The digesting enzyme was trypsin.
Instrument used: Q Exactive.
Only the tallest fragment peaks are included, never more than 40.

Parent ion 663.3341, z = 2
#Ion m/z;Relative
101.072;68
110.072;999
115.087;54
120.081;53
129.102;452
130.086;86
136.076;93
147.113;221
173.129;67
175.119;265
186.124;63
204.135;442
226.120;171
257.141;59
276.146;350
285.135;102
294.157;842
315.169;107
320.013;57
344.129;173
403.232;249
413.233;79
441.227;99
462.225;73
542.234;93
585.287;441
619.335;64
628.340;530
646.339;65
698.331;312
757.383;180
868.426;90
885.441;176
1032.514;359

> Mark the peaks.
- y1 +K, 147.113
- y2 +G, 204.135
- y4 +AQ, 403.232
- y6 +PQ, 628.340
- y7 +E, 757.383
- y8 +Q, 885.441
- y9 +F, 1032.514
- y10²⁺ +H, 585.287
- b3 +GVH, 294.157
- b4 +F, 441.227
- b6 +QE, 698.331
- b8²⁺ +PQ, 462.225
- y1-NH3, 130.086
- y2-H2O, 186.124
- y3-NH3, 315.169
- y8-NH3, 868.426
- b3-H2O, 276.146
- a2, 129.102
- a4, 413.233
- PQ internal, 226.120
- HF-CO internal, 257.141
- HF internal, 285.135
- HFQE internal, 542.234
- Imm-Q, 101.072
- Imm-H, 110.072
- Imm-F, 120.081

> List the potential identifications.
GVHFQEPQAQGK
Assignment confidence: 99%

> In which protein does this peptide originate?
dTDP-4-dehydrorhamnose 3,5-epimerase (rfbC, Q1D3J5), residues 59 to 70.

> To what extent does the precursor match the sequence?
The error is +0.9 ppm relative to the theoretical m/z of 663.3335.